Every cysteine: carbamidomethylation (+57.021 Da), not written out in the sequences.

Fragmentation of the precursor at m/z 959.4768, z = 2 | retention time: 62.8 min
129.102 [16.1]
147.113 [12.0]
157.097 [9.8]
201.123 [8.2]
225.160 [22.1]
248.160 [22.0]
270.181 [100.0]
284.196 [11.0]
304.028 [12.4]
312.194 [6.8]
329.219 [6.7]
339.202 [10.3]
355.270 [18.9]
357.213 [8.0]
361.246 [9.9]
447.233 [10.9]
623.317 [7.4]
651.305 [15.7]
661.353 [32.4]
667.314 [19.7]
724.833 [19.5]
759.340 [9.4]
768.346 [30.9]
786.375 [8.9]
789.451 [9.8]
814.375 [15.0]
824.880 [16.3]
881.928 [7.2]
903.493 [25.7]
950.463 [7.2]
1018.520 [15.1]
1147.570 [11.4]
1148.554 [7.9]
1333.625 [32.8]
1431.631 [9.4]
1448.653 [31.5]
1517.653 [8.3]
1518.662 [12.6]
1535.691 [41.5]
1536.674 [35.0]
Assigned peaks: 129.102 is a2, 147.113 is y1, 157.097 is b2, 201.123 is int. LS, 248.160 is y2, 270.181 is b3, 284.196 is int. GLL, 361.246 is y3, 661.353 is y6, 667.314 is y12^2+, 724.833 is y13^2+, 759.340 is y14-H2O^2+, 768.346 is y14^2+, 789.451 is y7, 824.880 is y15^2+, 903.493 is y8, 950.463 is p-H2O^2+, 1018.520 is y9, 1147.570 is y10, 1333.625 is y12, 1431.631 is y13-NH3, 1448.653 is y13, 1517.653 is y14-H2O, 1518.662 is y14-NH3, 1535.691 is y14
Shortlist:
- VGLLSN[Deamidated]GEEDNKGNELTK [99%]
Mods: deamidation on N6
Elemental formula: C79H132N22O33
Error: +3.3 ppm
Bonds covered: 13 of 17
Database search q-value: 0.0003
Protein's organism: Helicobacter cinaedi
Stretches of unproven order: V1-G2, G7-E8, G13-E15

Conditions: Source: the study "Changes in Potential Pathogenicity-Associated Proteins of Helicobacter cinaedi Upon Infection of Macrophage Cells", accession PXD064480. The biological source of the sample is Helicobacter cinaedi CCUG 18818 = ATCC BAA-847. Peptides were produced with trypsin as the protease. The spectra were recorded on Q Exactive HF.